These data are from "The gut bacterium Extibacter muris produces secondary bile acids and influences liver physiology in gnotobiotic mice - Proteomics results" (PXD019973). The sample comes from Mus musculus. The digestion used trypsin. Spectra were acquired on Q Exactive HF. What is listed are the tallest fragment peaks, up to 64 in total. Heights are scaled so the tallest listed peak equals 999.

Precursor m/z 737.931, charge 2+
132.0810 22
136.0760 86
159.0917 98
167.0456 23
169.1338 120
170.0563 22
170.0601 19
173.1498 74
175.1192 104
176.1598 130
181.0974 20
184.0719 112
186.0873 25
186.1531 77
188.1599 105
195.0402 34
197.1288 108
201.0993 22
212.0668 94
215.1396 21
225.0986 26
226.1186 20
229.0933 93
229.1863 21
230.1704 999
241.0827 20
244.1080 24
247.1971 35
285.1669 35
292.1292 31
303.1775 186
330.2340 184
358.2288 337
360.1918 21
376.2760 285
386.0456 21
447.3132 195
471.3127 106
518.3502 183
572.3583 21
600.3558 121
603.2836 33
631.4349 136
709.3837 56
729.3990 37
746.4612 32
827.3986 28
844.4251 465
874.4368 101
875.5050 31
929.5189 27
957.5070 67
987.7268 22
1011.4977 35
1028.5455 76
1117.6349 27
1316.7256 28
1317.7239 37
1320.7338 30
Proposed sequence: [TMT6plex]-QLEEDIAAK[TMT6plex], 99%
Modified residues: a TMT 6/10/11-plex tag on the N-terminus and a TMT 6/10/11-plex tag on K9
Molecular formula: C59[13C]8H113N13[15N]2O21
Explained intensity: 61%
Backbone bonds with an ion: 8 of 8
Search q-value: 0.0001
Taxon: Mus musculus
Fragment ions: 230.1704 whole tag, 330.2340 a1, 358.2288 b1, 376.2760 y1, 447.3132 y2, 471.3127 b2, 518.3502 y3, 572.3583 a3, 600.3558 b3, 631.4349 y4, 729.3990 b4, 746.4612 y5, 827.3986 b5-NH3, 844.4251 b5, 875.5050 y6, 929.5189 a6, 957.5070 b6, 1028.5455 b7, 1117.6349 y8